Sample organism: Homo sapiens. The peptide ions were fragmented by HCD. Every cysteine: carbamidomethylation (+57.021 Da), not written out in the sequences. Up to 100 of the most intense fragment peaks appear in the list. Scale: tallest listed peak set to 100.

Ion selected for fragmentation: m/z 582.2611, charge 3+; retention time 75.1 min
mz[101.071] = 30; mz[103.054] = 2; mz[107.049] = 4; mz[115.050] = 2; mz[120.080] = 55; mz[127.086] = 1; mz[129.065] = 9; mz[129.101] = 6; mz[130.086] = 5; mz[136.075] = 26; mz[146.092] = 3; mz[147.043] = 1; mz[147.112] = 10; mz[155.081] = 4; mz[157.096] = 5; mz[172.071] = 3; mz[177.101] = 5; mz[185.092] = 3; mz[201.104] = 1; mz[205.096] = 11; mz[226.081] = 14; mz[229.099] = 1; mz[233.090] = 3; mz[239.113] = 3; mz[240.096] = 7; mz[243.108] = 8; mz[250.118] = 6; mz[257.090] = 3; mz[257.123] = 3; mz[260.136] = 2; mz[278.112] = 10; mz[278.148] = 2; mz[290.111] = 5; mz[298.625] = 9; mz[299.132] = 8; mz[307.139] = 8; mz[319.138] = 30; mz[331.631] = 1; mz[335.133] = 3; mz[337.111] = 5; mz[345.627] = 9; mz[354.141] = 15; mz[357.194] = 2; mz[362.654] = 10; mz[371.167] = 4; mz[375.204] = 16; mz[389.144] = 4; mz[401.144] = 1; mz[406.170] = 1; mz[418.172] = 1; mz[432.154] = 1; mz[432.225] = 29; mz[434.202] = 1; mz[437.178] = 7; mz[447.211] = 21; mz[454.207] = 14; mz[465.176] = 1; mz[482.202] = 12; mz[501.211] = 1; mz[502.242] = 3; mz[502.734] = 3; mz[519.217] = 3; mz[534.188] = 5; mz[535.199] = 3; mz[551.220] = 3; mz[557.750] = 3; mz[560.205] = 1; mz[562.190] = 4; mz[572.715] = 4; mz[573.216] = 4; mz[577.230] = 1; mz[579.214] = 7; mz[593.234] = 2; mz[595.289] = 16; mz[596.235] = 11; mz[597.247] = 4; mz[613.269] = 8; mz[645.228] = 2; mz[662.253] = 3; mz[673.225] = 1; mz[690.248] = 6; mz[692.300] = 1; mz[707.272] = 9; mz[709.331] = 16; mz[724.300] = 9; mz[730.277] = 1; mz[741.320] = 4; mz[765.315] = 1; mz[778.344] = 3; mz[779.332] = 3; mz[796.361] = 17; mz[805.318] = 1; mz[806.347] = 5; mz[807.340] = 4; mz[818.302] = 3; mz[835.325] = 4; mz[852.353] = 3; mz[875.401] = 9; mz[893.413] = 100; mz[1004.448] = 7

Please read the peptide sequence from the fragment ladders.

Precursor neutral mass is 1743.761 Da (m/z 582.2611, charge state 3+).

y ladder (C-terminus first), start = water + proton (19.018):
y1 147.112: +128.094 = K
y3 375.204: +228.092 = a gap, perhaps D + L/I, or E + V, or M + P, or N + N
y4 432.225: +57.021 = G
y5 595.289: +163.064 = Y
y6 709.331: +114.042 = N
y7 796.361: +87.030 = S
y8 893.413: +97.052 = P
Remaining mass between the last y ion and MH+: 851.36 = residues left unassigned

b series from the N-terminal end, starting value H+ (1.007):
b2 205.096: +204.089 = a gap, perhaps F + G
b3 319.138: +114.042 = N
b4 482.202: +163.064 = Y
b6 724.300: +242.098 = a gap, perhaps N + Q
b7 852.353: +128.053 = Q

Combined: <gap 204.089>NY<gap 242.098>QPSNYG<gap 228.092>K. These steps give only the mass of each gap.

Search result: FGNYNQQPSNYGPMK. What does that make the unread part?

FG weighs 204.090, for the gap of 204.089.
NQ weighs 242.102, for the gap of 242.098.
PM weighs 228.093, for the gap of 228.092.
Total: 1743.768 Da calculated, 1743.761 Da from the precursor.

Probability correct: 99%
Explained peaks: 147.112 y1+, 375.204 y3+, 432.225 y4+, 595.289 y5+, 709.331 y6+, 796.361 y7+, 893.413 y8+, 447.211 y8++, 205.096 b2+, 319.138 b3+, 482.202 b4+, 724.300 b6+, 852.353 b7+, 129.101 y1-H2O+, 130.086 y1-NH3+, 357.194 y3-H2O+, 692.300 y6-NH3+, 778.344 y7-H2O+, 779.332 y7-NH3+, 875.401 y8-H2O+, 1004.448 y9-NH3+, 465.176 b4-NH3+, 579.214 b5-NH3+, 707.272 b6-NH3+, 835.325 b7-NH3+, 177.101 a2+, 454.207 a4+, 127.086 GP-CO internal, 155.081 GP internal, 157.096 PS-CO internal, 172.071 GN internal, 185.092 PS internal, 201.104 PM-CO internal, 229.099 PM internal, 243.108 NQ internal, 250.118 NY-CO internal, 257.123 QQ internal, 278.112 NY internal, 299.132 PSN internal, 335.133 GNY internal, 371.167 NQQ internal, 406.170 YNQ internal, 519.217 PSNYG internal, 101.071 immonium Q, 120.080 immonium F, 136.075 immonium Y